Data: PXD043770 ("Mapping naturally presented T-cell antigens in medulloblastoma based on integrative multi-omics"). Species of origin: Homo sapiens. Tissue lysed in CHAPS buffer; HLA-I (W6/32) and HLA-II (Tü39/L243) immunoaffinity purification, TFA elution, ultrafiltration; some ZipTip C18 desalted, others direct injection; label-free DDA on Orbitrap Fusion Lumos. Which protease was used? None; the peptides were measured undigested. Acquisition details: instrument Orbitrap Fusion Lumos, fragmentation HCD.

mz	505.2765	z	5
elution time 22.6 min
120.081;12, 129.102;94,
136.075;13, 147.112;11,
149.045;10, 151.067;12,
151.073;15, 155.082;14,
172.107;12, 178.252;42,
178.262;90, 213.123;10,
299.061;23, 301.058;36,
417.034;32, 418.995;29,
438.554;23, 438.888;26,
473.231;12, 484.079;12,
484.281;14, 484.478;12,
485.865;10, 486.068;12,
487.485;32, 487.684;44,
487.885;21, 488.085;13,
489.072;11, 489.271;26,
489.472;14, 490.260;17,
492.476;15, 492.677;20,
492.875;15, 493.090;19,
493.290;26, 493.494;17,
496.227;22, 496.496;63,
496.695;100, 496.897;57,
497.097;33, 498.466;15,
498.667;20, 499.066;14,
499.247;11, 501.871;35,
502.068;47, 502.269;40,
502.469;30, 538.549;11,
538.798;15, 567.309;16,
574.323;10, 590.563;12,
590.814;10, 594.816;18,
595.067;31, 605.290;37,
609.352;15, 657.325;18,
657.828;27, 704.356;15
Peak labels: 129.102 = y1-H2O+ | 147.112 = y1+ | 473.231 = y4-NH3+ | 490.260 = y4+ | 492.476 = p-CH4SO^5 | 492.677 = p-CH4SO^5 isotope | 492.875 = p-CH4SO^5 2nd isotope | 501.871 = p-NH3^5 | 502.068 = p-NH3^5 isotope | 502.269 = p-NH3^5 2nd isotope | 502.469 = p-NH3^5 3rd isotope | 605.290 = y5+ | 609.352 = y15+++ | 704.356 = y6+
Assignment: KEGGPNNHLLKNM(+15.99)KKIVDQNTK
Posterior probability: 90%
Calculated monoisotopic mass: 2521.3435 Da
Precursor mass error: +1.0 ppm
Explained intensity: 25%
Cleavages seen: 5 of 21
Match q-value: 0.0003
Protein's organism: Homo sapiens
Measured neutral mass: 2521.346 Da
Residues the ladder does not order: K1-N7, H8-I16, Q19-T21